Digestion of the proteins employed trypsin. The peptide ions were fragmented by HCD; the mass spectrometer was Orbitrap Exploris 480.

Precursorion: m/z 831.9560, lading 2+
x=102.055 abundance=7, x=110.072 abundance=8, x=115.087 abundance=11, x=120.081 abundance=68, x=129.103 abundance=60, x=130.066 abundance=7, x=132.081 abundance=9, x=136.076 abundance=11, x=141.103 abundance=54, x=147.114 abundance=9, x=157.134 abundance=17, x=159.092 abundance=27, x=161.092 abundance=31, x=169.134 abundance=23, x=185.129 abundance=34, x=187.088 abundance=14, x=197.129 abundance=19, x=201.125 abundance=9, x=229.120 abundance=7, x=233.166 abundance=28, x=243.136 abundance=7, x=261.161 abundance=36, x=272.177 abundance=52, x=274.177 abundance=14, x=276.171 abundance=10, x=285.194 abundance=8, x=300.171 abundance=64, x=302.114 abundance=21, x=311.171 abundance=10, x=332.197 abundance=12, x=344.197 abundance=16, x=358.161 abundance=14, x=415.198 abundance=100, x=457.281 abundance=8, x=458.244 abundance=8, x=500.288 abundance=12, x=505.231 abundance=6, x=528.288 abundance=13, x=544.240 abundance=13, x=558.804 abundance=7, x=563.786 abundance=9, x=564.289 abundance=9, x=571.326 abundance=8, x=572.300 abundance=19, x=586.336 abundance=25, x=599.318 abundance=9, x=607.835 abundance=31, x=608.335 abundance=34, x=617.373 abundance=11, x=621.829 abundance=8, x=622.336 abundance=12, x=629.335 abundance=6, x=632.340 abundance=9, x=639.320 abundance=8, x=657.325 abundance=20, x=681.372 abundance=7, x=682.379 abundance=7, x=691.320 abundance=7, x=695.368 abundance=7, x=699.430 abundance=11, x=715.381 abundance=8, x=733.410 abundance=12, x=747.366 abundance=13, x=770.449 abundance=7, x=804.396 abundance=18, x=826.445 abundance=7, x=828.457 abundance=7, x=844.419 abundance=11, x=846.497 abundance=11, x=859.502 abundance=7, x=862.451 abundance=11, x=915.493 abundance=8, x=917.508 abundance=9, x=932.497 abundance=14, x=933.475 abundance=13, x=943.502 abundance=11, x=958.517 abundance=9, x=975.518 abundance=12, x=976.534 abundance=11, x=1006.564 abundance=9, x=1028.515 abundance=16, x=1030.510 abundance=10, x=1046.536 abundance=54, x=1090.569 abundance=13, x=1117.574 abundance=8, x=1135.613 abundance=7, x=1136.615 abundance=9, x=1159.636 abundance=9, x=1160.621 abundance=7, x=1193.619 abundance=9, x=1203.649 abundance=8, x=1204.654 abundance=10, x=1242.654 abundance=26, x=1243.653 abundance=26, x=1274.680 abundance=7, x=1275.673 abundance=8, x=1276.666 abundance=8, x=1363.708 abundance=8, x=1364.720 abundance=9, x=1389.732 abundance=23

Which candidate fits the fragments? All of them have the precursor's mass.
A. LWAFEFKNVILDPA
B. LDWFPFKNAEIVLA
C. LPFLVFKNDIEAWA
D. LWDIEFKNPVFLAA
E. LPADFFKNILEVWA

LWDIEFKNPVFLAA (D). How many b and y ions does each candidate match? 5 for A, 2 for B, 0 for C, 20 for D and 2 for E.

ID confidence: 0.99
Peaks accounted for:
m/z 102.055: imm(E)
m/z 120.081: imm(F)
m/z 159.092: imm(W)
m/z 161.092: y2
m/z 272.177: a2
m/z 274.177: y3
m/z 300.171: b2
m/z 311.171: internal-NPV
m/z 332.197: internal-FLA
m/z 344.197: internal-PVF
m/z 358.161: internal-DIE
m/z 415.198: b3
m/z 457.281: internal-PVFL
m/z 458.244: internal-NPVF
m/z 500.288: a4
m/z 505.231: internal-DIEF
m/z 528.288: b4
m/z 544.240: internal-WDIE
m/z 563.786: b9-NH3++
m/z 564.289: b9-NH3++ iso1
m/z 572.300: b9++
m/z 617.373: y6
m/z 621.829: b10++
m/z 622.336: b10++ iso1
m/z 629.335: a5
m/z 639.320: b5-H2O
m/z 657.325: b5
m/z 682.379: y12++
m/z 695.368: b11++
m/z 804.396: b6
m/z 859.502: y8
m/z 932.497: b7
m/z 1006.564: y9
m/z 1028.515: b8-H2O
m/z 1046.536: b8
m/z 1135.613: y10
m/z 1136.615: y10 iso1
m/z 1242.654: b10
m/z 1243.653: b10 iso1
m/z 1363.708: y12
m/z 1364.720: y12 iso1
m/z 1389.732: b11